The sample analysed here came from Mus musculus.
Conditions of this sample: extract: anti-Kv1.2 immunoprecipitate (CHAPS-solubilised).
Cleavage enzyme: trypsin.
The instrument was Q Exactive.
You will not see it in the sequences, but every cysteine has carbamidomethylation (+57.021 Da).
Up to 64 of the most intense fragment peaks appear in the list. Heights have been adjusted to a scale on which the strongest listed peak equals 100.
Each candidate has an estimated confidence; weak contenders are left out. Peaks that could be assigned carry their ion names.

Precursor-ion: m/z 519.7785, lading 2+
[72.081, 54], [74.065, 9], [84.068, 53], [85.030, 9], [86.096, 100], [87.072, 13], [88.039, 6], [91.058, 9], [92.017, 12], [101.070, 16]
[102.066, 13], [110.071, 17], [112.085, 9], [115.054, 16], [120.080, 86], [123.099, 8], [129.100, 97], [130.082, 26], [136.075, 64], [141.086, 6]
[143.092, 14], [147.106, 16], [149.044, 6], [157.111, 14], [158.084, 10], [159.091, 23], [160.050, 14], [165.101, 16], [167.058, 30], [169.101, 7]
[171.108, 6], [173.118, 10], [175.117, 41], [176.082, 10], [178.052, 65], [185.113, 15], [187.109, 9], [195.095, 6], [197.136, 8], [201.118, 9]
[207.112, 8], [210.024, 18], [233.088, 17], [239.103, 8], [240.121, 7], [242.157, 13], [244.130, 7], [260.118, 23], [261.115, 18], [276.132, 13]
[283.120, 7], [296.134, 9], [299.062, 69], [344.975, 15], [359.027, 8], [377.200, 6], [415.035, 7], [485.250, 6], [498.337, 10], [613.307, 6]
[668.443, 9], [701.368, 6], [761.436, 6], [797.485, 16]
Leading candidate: unknown